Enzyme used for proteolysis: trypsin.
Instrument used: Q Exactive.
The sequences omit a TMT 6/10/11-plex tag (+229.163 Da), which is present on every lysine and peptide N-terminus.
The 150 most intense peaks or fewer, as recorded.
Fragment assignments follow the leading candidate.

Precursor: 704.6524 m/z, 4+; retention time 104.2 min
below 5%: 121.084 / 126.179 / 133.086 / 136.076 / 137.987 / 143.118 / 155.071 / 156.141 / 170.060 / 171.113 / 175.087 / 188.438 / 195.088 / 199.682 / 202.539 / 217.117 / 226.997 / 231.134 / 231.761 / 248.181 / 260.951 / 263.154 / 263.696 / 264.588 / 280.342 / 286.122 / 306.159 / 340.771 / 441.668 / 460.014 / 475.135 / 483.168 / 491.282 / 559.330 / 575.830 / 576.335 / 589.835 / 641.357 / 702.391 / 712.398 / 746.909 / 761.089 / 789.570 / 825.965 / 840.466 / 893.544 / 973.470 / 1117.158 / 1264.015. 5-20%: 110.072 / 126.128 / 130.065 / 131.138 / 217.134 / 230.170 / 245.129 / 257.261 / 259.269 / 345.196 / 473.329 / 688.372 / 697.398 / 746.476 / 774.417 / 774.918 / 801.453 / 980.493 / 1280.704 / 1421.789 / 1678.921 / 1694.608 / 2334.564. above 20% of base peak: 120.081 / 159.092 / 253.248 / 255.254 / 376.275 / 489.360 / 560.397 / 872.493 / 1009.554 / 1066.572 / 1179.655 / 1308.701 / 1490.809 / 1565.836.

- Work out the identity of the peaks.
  {"376.275": "y1 +K", "489.360": "y2 +L", "560.397": "y3 +A", "746.476": "y4 +W", "893.544": "y5 +F", "345.196": "b1 +D", "559.330": "b3 +LT", "688.372": "b4 +E", "801.453": "b5 +L", "872.493": "b6 +A", "1009.554": "b7 +H", "1066.572": "b8 +G", "1179.655": "b9 +I", "1308.701": "b10 +E", "1421.789": "b11 +L", "1565.836": "b13 +SG", "1678.921": "b14 +L", "702.391": "b11-H2O^2", "1490.809": "b12-H2O", "774.417": "b13-H2O^2", "1280.704": "a10", "143.118": "internal GI-CO", "171.113": "internal GI", "195.088": "internal HG", "217.134": "internal PF-CO", "245.129": "internal PF", "110.072": "imm(H)", "120.081": "imm(F)", "159.092": "imm(W)", "230.170": "intact tag", "126.128": "tag reporter", "131.138": "tag reporter", "121.084": "imm(F) 13C"}

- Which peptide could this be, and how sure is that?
  - DLTELAHGIELSGLPFFWALK 0.99